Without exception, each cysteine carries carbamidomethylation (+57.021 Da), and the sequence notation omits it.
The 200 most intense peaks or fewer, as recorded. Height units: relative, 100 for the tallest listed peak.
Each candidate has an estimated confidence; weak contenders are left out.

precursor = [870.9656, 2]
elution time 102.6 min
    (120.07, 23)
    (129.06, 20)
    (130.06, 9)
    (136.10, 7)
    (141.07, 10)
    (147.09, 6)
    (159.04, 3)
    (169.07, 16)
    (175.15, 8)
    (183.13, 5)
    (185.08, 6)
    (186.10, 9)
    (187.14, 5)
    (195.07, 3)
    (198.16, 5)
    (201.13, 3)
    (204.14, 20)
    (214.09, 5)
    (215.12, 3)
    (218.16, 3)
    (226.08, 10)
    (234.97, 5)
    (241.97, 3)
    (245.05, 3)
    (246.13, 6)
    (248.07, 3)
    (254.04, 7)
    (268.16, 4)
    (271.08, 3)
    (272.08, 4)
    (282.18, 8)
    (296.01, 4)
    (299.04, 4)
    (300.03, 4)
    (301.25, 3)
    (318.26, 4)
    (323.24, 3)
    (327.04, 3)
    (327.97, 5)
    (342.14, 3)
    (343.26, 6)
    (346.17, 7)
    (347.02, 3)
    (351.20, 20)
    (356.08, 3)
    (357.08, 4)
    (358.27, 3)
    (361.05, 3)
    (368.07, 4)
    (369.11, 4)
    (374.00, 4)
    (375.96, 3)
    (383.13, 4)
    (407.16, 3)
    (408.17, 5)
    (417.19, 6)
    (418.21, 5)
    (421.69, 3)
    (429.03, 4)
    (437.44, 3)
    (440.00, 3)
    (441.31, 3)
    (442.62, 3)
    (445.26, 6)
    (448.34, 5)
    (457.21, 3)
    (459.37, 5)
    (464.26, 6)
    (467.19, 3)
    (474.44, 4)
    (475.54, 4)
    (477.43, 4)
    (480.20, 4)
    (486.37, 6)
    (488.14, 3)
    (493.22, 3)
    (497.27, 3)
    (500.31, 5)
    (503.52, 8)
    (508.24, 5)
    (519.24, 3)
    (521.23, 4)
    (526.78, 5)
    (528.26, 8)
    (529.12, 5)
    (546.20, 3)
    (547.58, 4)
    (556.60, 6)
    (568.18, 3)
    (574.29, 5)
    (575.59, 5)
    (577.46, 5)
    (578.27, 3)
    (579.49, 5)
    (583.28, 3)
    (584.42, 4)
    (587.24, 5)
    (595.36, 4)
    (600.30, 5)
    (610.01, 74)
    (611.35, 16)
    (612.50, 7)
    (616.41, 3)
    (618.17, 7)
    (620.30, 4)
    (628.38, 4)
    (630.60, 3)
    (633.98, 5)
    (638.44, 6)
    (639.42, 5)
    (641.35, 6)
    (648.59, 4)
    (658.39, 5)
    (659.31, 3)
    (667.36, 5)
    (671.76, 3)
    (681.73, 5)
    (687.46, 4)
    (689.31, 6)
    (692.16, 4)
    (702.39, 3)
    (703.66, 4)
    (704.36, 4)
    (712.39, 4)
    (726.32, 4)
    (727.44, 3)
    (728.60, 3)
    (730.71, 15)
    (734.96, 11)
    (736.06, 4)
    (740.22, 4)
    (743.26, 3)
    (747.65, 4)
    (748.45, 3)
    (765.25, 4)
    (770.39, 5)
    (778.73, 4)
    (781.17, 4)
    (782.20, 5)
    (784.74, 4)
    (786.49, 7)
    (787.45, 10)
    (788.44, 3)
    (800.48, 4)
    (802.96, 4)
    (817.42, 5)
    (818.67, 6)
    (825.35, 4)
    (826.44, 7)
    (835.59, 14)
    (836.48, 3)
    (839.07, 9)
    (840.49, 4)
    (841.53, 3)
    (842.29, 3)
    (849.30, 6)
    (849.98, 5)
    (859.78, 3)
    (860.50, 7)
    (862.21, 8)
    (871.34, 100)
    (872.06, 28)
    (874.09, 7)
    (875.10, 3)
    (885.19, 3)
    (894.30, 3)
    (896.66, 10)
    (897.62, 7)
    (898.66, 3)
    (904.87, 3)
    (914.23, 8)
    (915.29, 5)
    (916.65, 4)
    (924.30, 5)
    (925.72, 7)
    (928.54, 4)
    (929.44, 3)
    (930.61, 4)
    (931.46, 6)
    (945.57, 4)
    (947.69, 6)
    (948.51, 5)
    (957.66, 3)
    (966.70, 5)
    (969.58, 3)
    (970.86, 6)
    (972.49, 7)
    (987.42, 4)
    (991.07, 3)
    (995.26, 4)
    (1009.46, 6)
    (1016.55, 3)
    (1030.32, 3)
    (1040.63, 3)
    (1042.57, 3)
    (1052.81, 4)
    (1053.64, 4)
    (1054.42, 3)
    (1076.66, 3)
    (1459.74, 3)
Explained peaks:
* 147.09 = y1
* 204.14 = y2
* 351.20 = y3
* 464.26 = y4
* 611.35 = y5
* 726.32 = y6
* 1459.74 = y12
* 835.59 = y14²⁺
* 169.07 = b2
* 282.18 = b3
* 445.26 = b4
* 574.29 = b5
* 689.31 = b6
* 817.42 = b7
* 129.06 = y1-H2O
* 186.10 = y2-H2O
* 826.44 = y14-H2O²⁺
* 141.07 = a2
* 254.04 = a3
* 417.19 = a4
* 862.21 = precursor-H2O²⁺
* 120.07 = Imm-F
* 136.10 = Imm-Y
* 612.50 = y5+i
Proposed peptides:
1) APLYEDKVVDFLFGK, 0.99
Modified residues: none | Chemical formula: C84H125N17O23 | Theoretical neutral mass: 1739.9134 Da | Precursor mass error: +1.9 ppm | Intensity explained: 20% | Bonds covered: 13 of 14 | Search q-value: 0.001 | From protein: Trigger factor (tig, A0ABU5LRN5) | Residues: 408-422 | Precursor neutral mass: 1739.917 Da

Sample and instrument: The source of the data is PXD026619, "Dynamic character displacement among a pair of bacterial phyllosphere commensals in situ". The study's record names Rhizobium sp. Leaf68 and Sphingomonas sp. Leaf257. Cell pellets lysed in urea with sonication, reduced, alkylated, trypsin digested, C18 desalted; analysed by nanoUPLC on Orbitrap Fusion Tribrid, 3% ACN/0.1% FA resolubilization. Enzyme: trypsin. Spectra from Orbitrap Fusion, fragmentation method HCD. MS2 resolution: low (0.5 m/z tolerance).